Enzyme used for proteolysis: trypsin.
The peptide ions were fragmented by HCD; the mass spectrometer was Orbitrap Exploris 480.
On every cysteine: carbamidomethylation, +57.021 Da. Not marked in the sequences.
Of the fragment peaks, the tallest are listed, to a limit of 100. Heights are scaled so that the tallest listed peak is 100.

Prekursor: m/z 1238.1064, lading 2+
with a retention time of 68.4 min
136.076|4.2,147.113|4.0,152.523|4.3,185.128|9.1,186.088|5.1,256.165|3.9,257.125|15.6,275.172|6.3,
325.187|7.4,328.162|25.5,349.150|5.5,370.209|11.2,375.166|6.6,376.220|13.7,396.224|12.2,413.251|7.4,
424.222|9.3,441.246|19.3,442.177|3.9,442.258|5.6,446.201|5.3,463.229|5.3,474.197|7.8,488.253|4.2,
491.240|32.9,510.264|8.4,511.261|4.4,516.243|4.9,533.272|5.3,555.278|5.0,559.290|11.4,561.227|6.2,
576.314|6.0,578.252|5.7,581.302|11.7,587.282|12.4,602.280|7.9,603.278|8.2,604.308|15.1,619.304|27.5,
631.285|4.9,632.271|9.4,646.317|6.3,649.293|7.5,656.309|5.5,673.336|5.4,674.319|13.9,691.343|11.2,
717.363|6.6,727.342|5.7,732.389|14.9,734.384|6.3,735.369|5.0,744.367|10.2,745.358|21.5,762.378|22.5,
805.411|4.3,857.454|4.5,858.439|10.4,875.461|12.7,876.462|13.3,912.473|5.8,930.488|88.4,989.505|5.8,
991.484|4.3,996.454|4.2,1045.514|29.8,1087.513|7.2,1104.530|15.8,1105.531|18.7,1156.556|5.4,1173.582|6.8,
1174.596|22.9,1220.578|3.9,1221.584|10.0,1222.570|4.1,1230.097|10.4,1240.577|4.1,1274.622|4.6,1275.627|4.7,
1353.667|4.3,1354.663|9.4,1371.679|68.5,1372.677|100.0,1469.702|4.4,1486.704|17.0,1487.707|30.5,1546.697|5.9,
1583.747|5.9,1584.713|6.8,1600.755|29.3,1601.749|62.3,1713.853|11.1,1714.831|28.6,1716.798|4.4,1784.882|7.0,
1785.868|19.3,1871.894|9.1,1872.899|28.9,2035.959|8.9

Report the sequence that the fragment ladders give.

For the precursor at m/z 1238.1064 in charge state 2+, the neutral mass is 2474.198 Da.

For the y series, read from the C-terminus and start from water plus a proton (19.018):
y1 147.113: +128.095 = K
y2 275.172: +128.059 = Q
y3 376.220: +101.048 = T
y4 491.240: +115.020 = D
y5 619.304: +128.064 = Q
y6 732.389: +113.085 = L/I
y8 930.488: +198.099 = a gap that may be P + T (this step gives no order)
y9 1045.514: +115.026 = D
y10 1173.582: +128.068 = Q
y11 1274.622: +101.040 = T
y12 1371.679: +97.057 = P
y13 1486.704: +115.025 = D
y14 1600.755: +114.051 = N
y16 1784.882: +184.127 = a gap that may be A + L/I (this step gives no order)
Delta (MH+ - last y): 690.32 = a gap (residues unknown)

Reading from the N-terminal end, the b series starts at a proton (1.007):
b2 185.128: +184.121 = a gap that may be A + L/I (this step gives no order)
b3 256.165: +71.037 = A
b4 370.209: +114.044 = N
b5 441.246: +71.037 = A
b6 604.308: +163.062 = Y
b7 691.343: +87.035 = S
b8 762.378: +71.035 = A
b9 875.461: +113.083 = L/I
b10 989.505: +114.044 = N
b11 1104.530: +115.025 = D

The steps fix (184.121 Da)ANAYSALNDPTQD(198.099 Da)LQDTQK, where a mass stands for residues that they leave open. L stands for leucine or isoleucine, which have the same mass.

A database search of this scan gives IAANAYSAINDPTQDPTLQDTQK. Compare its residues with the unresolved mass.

184.121 Da is IA, whose residues add up to 184.121.
198.099 Da is PT, whose residues add up to 198.100.
Total: 2474.193 Da calculated, 2474.198 Da from the precursor.

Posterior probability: 99%
Fragment matches:
* 136.076 = immonium Y
* 147.113 = y1
* 185.128 = b2
* 186.088 = internal AN
* 256.165 = b3
* 257.125 = internal AAN
* 275.172 = y2
* 328.162 = internal AANA
* 349.150 = internal NAY
* 370.209 = b4
* 376.220 = y3
* 413.251 = a5
* 424.222 = b5-NH3
* 441.246 = b5
* 491.240 = y4
* 555.278 = internal PTLQD
* 576.314 = a6
* 587.282 = b6-NH3
* 602.280 = y5-NH3
* 604.308 = b6
* 619.304 = y5
* 673.336 = b7-H2O
* 674.319 = b7-NH3
* 691.343 = b7
* 732.389 = y6
* 734.384 = a8
* 744.367 = b8-H2O
* 745.358 = b8-NH3
* 762.378 = b8
* 857.454 = b9-H2O
* 858.439 = b9-NH3
* 875.461 = b9
* 876.462 = b9 iso1
* 912.473 = y8-H2O
* 930.488 = y8
* 989.505 = b10
* 1045.514 = y9
* 1087.513 = b11-NH3
* 1104.530 = b11
* 1105.531 = b11 iso1
* 1156.556 = y10-NH3
* 1173.582 = y10
* 1274.622 = y11
* 1275.627 = y11 iso1
* 1353.667 = y12-H2O
* 1371.679 = y12
* 1372.677 = y12 iso1
* 1486.704 = y13
* 1487.707 = y13 iso1
* 1600.755 = y14
* 1784.882 = y16
* 1871.894 = y17